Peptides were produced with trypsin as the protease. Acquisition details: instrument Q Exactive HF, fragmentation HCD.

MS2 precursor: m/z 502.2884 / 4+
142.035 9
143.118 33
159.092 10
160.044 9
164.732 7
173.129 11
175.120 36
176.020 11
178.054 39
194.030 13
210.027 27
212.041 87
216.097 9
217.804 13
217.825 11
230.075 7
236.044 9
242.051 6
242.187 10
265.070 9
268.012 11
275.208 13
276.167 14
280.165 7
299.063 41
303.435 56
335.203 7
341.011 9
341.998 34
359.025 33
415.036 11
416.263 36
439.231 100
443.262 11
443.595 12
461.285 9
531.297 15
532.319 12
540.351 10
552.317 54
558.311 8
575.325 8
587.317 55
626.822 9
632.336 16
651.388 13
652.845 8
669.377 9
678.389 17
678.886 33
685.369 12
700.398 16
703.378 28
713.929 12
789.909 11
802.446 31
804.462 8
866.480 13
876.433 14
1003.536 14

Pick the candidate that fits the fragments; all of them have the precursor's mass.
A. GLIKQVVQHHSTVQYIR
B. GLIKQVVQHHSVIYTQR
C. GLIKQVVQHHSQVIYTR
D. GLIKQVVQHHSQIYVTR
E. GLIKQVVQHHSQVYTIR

Which one? C, GLIKQVVQHHSQVIYTR.

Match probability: 99%
Labelled peaks:
mz,ion
143.118,a(2)
175.120,y(1)
276.167,y(2)
335.203,b(9)^3+
439.231,y(3)
540.351,b(5)
552.317,y(4)
651.388,y(5)
669.377,b(12)-18^2+
678.389,b(12)^2+
866.480,y(7)
1003.536,y(8)